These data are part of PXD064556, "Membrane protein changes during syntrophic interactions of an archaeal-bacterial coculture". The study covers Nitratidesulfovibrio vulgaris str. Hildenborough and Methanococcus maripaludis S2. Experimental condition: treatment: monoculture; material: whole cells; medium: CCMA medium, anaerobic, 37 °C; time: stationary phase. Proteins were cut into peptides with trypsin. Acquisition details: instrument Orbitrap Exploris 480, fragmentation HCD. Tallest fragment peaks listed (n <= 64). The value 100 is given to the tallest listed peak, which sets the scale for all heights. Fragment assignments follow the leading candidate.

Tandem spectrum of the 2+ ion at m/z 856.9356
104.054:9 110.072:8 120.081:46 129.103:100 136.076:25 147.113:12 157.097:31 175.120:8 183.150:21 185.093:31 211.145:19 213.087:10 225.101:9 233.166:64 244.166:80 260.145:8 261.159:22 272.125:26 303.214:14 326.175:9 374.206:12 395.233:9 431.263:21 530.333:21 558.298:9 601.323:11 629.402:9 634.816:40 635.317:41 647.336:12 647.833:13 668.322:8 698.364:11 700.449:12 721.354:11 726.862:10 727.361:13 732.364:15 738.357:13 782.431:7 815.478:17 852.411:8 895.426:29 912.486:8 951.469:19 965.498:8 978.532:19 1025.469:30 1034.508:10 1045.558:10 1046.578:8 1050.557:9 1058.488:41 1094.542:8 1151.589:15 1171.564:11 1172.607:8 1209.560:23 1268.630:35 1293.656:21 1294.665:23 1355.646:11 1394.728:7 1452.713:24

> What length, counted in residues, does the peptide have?
14 residues in total.

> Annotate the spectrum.
y_1 = 147.113 | y_2 = 244.166 | y_5 = 601.323 | y_6 = 732.364 | y_7 = 895.426 | y_8 = 1058.488 | y_9 = 1171.564 | y_10 = 1268.630 | y_10++ = 634.816 | y_11 = 1355.646 | y_12 = 1452.713 | y_12++ = 726.862 | b_2 = 261.159 | y_1-H2O = 129.103 | b_9-H2O = 1094.542 | a_2 = 233.166 | internal-PLY = 374.206 | internal-PSPLY = 558.298 | internal-PSPLYY = 721.354 | imm. M = 104.054 | imm. F = 120.081 | imm. Y = 136.076 | y_10++ isotope = 635.317 | y_12++ isotope = 727.361

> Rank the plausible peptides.
FIPSPLYYMIEDPK - 0.99